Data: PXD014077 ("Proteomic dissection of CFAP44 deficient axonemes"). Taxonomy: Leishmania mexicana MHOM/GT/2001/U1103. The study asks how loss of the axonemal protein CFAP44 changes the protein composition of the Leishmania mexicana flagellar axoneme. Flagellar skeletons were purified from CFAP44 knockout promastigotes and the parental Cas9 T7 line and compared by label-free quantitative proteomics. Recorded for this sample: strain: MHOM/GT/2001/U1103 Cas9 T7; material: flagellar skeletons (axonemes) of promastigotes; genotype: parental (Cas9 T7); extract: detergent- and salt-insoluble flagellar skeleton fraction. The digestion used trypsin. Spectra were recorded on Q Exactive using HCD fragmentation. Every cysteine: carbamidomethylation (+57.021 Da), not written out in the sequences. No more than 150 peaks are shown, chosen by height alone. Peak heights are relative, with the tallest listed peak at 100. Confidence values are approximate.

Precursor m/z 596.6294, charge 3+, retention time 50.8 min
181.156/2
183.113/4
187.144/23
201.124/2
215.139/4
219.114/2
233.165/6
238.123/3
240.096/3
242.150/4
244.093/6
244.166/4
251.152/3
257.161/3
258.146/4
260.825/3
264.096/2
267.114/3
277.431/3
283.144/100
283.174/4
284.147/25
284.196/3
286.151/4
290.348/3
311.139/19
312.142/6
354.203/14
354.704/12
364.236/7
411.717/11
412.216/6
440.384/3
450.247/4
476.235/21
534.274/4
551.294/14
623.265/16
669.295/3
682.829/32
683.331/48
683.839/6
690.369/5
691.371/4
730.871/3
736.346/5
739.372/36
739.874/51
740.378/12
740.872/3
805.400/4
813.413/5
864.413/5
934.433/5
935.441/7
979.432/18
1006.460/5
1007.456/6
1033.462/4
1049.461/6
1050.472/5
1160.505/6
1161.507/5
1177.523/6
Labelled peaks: 242.150 internal LQ; 244.093 internal QD; 283.144 a(2); 284.147 a(2) isotope; 284.196 internal LGL; 286.151 y(2)-NH3; 311.139 b(2); 312.142 b(2) isotope; 354.203 y(5) 2+; 354.704 y(5) 2+ isotope; 411.717 y(6) 2+; 412.216 y(6) 2+ isotope; 450.247 y(3); 476.235 y(7) 2+; 534.274 y(4)-NH3; 551.294 y(4); 682.829 y(11) 2+; 683.331 y(11) 2+ isotope; 690.369 y(5)-NH3; 691.371 y(5)-NH3 isotope; 730.871 y(12)-NH3 2+; 739.372 y(12) 2+; 739.874 y(12) 2+ isotope; 740.378 y(12) 2+ 2nd isotope; 805.400 y(6)-NH3; 934.433 y(7)-NH3; 1049.461 y(8)-NH3; 1050.472 y(8)-NH3 isotope; 1177.523 y(9)-NH3
Match: YFLGLQDEDRTFQR, almost certain
Elemental formula: C80H118N22O25; Bond coverage: 7 of 13; From protein: Soluble NSF attachment protein, SNAP family protein (LMXM_02_0310, E9AJJ4); Protein positions: 596-609; Residues whose order the peaks leave open: Y1-F2, G4-D7, F12-R14